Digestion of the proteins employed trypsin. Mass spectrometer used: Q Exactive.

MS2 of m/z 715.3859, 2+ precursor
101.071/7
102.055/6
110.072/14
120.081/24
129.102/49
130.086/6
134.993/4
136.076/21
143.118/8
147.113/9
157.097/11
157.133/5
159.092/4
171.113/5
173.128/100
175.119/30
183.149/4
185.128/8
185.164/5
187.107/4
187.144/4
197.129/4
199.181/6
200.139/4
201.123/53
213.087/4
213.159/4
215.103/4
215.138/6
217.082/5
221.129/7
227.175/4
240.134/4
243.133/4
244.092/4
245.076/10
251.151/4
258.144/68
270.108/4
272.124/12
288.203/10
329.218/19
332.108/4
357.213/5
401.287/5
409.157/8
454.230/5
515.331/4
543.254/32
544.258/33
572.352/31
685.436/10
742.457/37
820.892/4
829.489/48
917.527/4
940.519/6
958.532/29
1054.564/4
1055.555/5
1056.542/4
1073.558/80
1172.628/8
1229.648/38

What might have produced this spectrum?
SLGVDESGLGNLIR
Confidence: 99%

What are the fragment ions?
y1 175.12
y2 288.20
y3 401.29
y4 515.33
y5 572.35
y6 685.44
y7 742.46
y8 829.49
y9 958.53
y10 1073.56
y11 1172.63
y12 1229.65
b2 201.12
b3 258.14
b4 357.21
y9-H2O 940.52
y10-H2O 1055.56
b3-H2O 240.13
b5-H2O 454.23
a2 173.13
a4 329.22
internal GV-CO 129.10
internal LG-CO 143.12
internal GV 157.10
internal LG 171.11
internal VD-CO 187.11
internal LI-CO 199.18
internal VD 215.10
internal ES 217.08
internal LI 227.18
internal DE 245.08
internal GVD 272.12
internal DES 332.11
Imm-E 102.06

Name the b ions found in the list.
b2, b3 and b4.